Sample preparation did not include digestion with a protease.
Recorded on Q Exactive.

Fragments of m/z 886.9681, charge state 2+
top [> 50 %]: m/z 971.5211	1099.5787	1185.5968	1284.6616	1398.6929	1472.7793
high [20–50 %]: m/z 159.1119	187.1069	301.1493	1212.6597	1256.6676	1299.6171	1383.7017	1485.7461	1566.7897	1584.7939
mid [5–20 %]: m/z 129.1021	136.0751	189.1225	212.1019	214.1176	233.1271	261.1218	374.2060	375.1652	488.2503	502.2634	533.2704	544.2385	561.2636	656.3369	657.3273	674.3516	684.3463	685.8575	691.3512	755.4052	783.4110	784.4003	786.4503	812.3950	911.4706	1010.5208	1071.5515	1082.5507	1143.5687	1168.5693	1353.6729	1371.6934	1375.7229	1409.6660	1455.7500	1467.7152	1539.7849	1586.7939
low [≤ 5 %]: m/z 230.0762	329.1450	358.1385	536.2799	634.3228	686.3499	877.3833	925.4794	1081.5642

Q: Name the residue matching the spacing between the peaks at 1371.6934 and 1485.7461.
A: Gap: 114.0527 | Match: asparagine (N) | Residue mass: 114.0429

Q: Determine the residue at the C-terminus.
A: The residue is alanine (A).

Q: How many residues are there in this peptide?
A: 16 residues.

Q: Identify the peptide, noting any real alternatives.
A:
#1 SVNPYLQGQRLDNVVA (confidence 99%)

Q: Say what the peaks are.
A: 189.12: y2; 971.52: y9; 1099.58: y10; 1212.66: y11; 1375.72: y12; 1472.78: y13; 187.11: b2; 301.15: b3; 561.26: b5; 674.35: b6; 1256.67: b11; 1371.69: b12; 686.35: b12^2+; 1485.75: b13; 1584.79: b14; 1081.56: y10-H2O; 1082.55: y10-NH3; 1455.75: y13-NH3; 544.24: b5-NH3; 656.34: b6-H2O; 657.33: b6-NH3; 784.40: b7-H2O; 1353.67: b12-H2O; 1467.72: b13-H2O; 1566.79: b14-H2O; 159.11: a2; 533.27: a5; 212.10: int NP; 214.12: int VN; 230.08: int DN; 233.13: int PY-CO; 261.12: int PY; 329.15: int DNV; 374.21: int PYL; 375.17: int NPY; 488.25: int NPYL; 502.26: int PYLQ; 136.08: immonium Y